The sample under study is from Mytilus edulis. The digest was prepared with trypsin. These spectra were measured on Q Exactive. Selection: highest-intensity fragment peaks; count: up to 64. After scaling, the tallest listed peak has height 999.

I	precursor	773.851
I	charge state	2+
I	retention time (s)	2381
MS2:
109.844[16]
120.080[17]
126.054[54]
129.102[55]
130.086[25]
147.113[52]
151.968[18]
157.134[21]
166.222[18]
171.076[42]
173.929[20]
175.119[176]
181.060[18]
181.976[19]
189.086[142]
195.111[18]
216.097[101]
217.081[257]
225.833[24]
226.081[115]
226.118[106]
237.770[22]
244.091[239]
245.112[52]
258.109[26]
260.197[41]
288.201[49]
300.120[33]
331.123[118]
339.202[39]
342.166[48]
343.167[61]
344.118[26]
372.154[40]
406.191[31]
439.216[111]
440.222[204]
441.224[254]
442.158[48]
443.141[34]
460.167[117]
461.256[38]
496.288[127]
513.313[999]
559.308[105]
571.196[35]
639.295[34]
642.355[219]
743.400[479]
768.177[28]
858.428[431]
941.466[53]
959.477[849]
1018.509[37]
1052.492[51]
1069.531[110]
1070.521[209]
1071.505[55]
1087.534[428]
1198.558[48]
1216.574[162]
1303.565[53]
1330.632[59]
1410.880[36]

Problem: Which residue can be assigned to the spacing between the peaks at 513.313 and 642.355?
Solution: Delta = 129.042; match: glutamate (E) (residue mass 129.043).

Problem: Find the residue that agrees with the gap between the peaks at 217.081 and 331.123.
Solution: Subtraction gives 114.042, which matches the residue mass of asparagine (N) (114.043).

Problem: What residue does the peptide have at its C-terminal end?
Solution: Arginine, R.

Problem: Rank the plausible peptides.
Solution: SENEQTDTEPQLR
Probability: 0.99

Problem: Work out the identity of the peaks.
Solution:
175.119 → y(1)
288.201 → y(2)
513.313 → y(4)
642.355 → y(5)
743.400 → y(6)
858.428 → y(7)
959.477 → y(8)
1087.534 → y(9)
1216.574 → y(10)
217.081 → b(2)
331.123 → b(3)
460.167 → b(4)
496.288 → y(4)-NH3
941.466 → y(8)-H2O
1069.531 → y(9)-H2O
1198.558 → y(10)-H2O
442.158 → b(4)-H2O
443.141 → b(4)-NH3
571.196 → b(5)-NH3
189.086 → a(2)
216.097 → int. EN-CO
226.081 → int. EN-H2O
226.118 → int. PQ
244.091 → int. EN
258.109 → int. EQ
339.202 → int. PQL